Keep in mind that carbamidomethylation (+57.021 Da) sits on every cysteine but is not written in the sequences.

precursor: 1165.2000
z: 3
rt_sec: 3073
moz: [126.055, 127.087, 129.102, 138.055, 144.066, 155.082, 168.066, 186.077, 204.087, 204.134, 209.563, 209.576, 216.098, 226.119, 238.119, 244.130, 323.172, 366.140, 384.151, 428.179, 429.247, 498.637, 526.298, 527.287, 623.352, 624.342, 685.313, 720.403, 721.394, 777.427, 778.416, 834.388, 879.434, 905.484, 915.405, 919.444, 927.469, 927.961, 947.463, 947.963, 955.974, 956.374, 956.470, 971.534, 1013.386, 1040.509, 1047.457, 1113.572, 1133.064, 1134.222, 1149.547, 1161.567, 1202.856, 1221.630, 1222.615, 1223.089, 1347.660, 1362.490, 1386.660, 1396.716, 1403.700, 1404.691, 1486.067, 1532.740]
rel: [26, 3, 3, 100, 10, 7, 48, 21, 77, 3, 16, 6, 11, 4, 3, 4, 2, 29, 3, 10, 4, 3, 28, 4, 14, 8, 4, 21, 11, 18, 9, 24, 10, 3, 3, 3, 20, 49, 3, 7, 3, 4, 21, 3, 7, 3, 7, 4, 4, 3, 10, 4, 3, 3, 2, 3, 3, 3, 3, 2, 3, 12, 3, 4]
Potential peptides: {"SQPSAGDGNQDDGPQQGPPQQGGQQQ(deam)QGPPPPQGK": "30%", "SQPSAGDGNQDDGPQQGPPQQGGQ(deam)QQQGPPPPQGK": "30%", "SQPSAGDGNQDDGPQQGPPQQGGQQ(deam)QQGPPPPQGK": "25%"}
Localization is not certain.
Observed mass: 3492.578 Da
Peak identities (top candidate):
y18++	927.961
y5	526.298
y7	720.403
y19++	956.470
y8	777.427
y6	623.352
y14	1404.691
b2	216.098
y17++	879.434
internal PSAGD	428.179
y19-NH3++	947.963
y4	429.247
y22++	1133.064
y23++	1161.567
y15	1532.740
y9	905.484
y1-H2O	129.102
y2	204.134
y18-NH3++	919.444
y13	1347.660
internal PPQ	323.172

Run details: Taxon: Homo sapiens. Conditions of this sample: material: stimulated saliva; extract: LysC and trypsin digest; method: nano-LC C18 reversed phase, Q Exactive HF, top12 DDA HCD. Fragmentation mode: HCD.